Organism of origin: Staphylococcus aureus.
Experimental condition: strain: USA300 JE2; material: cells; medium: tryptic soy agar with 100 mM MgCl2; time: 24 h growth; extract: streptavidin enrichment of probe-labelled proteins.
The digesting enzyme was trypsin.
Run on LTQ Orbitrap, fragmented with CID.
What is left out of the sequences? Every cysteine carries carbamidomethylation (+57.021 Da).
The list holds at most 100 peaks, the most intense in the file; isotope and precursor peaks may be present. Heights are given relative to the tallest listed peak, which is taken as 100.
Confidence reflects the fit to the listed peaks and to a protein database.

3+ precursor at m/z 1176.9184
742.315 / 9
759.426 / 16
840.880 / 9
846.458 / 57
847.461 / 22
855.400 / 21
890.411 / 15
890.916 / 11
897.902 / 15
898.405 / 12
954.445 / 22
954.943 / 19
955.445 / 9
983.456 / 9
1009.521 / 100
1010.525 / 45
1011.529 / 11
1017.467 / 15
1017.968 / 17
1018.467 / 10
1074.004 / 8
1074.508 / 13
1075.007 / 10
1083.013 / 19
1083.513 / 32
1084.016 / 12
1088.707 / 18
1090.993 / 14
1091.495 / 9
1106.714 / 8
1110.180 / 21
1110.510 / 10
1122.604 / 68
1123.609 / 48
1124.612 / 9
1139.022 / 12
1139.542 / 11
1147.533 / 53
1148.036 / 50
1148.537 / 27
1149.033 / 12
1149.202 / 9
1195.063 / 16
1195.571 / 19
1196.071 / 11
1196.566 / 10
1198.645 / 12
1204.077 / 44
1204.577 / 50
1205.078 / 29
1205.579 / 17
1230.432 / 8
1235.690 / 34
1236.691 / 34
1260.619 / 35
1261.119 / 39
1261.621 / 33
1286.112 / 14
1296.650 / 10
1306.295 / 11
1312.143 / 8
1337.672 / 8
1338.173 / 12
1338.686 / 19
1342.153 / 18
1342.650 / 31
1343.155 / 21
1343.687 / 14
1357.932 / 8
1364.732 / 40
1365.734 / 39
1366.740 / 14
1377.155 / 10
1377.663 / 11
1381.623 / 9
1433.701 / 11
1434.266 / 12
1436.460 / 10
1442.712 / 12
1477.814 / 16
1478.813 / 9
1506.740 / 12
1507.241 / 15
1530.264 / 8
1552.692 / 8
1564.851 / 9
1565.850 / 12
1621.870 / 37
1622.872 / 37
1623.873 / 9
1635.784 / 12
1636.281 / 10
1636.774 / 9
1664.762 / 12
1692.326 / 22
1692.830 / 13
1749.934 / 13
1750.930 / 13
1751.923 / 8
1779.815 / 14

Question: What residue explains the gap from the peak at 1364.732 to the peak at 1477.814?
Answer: Taking the difference yields 113.082, in agreement with leucine or isoleucine (L/I), residue mass 113.084.

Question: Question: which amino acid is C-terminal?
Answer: Residue: lysine (K).

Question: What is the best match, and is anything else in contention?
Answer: IPGFSESHPLQDEDQVQGSLEIIYSLQEELK
Conf.: high
Runners-up: none close

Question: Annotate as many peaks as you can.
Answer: y8+ at 1009.521, y9+ at 1122.604, y7+ at 846.458, b21++ at 1147.533, b21++ M+1 at 1148.036, b22++ M+1 at 1204.577, y9+ M+1 at 1123.609, y8+ M+1 at 1010.525, b22++ at 1204.077, y11+ at 1364.732, b23++ M+1 at 1261.119, y11+ M+1 at 1365.734, y14+ M+1 at 1622.872, y14+ at 1621.870, b23++ at 1260.619, y10+ M+1 at 1236.691, y10+ at 1235.690, b23++ M+2 at 1261.621, b20++ M+1 at 1083.513, b24++ M+1 at 1342.650, b22++ M+2 at 1205.078, b21++ M+2 at 1148.537, b17++ at 954.445, y7+ M+1 at 847.461, b24++ M+2 at 1343.155, b8+ at 855.400, b20++ at 1083.013, y23++ M+2 at 1338.686, b17++ M+1 at 954.943, b22-H2O++ M+1 at 1195.571, b24++ at 1342.153, b19-H2O++ M+1 at 1017.968, b22++ M+3 at 1205.579, y12+ at 1477.814, y6+ at 759.426, b22-H2O++ at 1195.063, b16++ at 890.411, b19-H2O++ at 1017.467, y11+ M+2 at 1366.740, b16+ at 1779.815, y15+ at 1749.934, y15+ M+1 at 1750.930, b20-NH3++ at 1074.508, b21-NH3++ at 1139.022, b21++ M+3 at 1149.033, b20++ M+2 at 1084.016, y23++ M+1 at 1338.173, y13+ M+1 at 1565.850, y8+ M+2 at 1011.529, b25-NH3++ M+1 at 1377.663, b22-H2O++ M+2 at 1196.071, b16++ M+1 at 890.916, b26-NH3++ at 1433.701, b20-NH3++ M+1 at 1075.007, b19-H2O++ M+2 at 1018.467, b22-H2O++ M+3 at 1196.566, b25-NH3++ at 1377.155, b17++ M+2 at 955.445, y9+ M+2 at 1124.612, y12+ M+1 at 1478.813, b15++ at 840.880, y14+ M+2 at 1623.873, y13+ at 1564.851, b20-H2O++ at 1074.004, y23++ at 1337.672, y15+ M+2 at 1751.923, b14+ at 1552.692

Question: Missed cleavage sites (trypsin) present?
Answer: None were missed.

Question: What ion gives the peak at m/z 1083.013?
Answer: That peak, m/z 1083.013, is b20++: the first 20 residues (IPGFSESHPLQDEDQVQGSL), charge 2+.